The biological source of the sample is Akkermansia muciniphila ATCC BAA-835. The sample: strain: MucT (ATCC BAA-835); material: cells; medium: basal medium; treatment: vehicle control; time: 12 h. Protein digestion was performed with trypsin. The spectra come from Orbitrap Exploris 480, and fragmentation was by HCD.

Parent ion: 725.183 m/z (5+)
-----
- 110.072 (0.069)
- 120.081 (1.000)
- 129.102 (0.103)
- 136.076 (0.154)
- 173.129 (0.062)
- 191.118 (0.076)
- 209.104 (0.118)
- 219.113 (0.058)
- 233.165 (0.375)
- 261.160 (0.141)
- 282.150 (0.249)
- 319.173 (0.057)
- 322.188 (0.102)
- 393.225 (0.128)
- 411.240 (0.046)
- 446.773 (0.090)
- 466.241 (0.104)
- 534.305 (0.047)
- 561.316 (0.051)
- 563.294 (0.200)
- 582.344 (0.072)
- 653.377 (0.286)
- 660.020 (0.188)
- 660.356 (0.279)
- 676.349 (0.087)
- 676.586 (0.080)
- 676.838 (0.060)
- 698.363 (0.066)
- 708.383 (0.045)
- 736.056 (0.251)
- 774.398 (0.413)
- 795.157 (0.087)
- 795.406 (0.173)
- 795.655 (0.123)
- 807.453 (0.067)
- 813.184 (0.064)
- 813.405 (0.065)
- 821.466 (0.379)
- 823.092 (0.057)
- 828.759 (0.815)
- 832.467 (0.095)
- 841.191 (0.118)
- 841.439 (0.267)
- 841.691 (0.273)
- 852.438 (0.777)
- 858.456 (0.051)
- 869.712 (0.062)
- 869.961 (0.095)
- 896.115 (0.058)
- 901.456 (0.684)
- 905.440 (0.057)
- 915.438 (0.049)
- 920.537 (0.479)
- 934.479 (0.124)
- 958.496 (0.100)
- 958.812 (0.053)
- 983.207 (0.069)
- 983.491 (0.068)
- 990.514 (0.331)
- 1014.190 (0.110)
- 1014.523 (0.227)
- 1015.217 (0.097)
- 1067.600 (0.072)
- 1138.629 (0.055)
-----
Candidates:
1) FILAHAPAVFAYDLDGRWKEFRADVGLPFGSR	90%
PTMs: none
Monoisotopic mass: 3620.8681 Da
Explained intensity: 77%
Cleavages seen: 15 of 31
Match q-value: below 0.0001
Identified fragments:
  319.173 y3+
  466.241 y4+
  563.294 y5+
  282.150 y5++
  832.467 y8+
  660.020 y17+++
  698.363 y18+++
  736.056 y19+++
  774.398 y20+++
  828.759 y21+++
  852.438 y22+++
  901.456 y23+++
  934.479 y24+++
  990.514 y26+++
  1014.190 y27+++
  261.160 b2+
  582.344 b5+
  653.377 b6+
  821.466 b8+
  411.240 b8++
  920.537 b9+
  1067.600 b10+
  534.305 b10++
  1138.629 b11+
  233.165 a2+
  191.118 FA-CO internal
  209.104 AH internal
  219.113 FA internal
  322.188 LAH internal
  393.225 LAHA internal
  561.316 KEFR internal
  110.072 imm H
  120.081 imm F
  136.076 imm Y
  660.356 y17+++ iso1
  1014.523 y27+++ iso1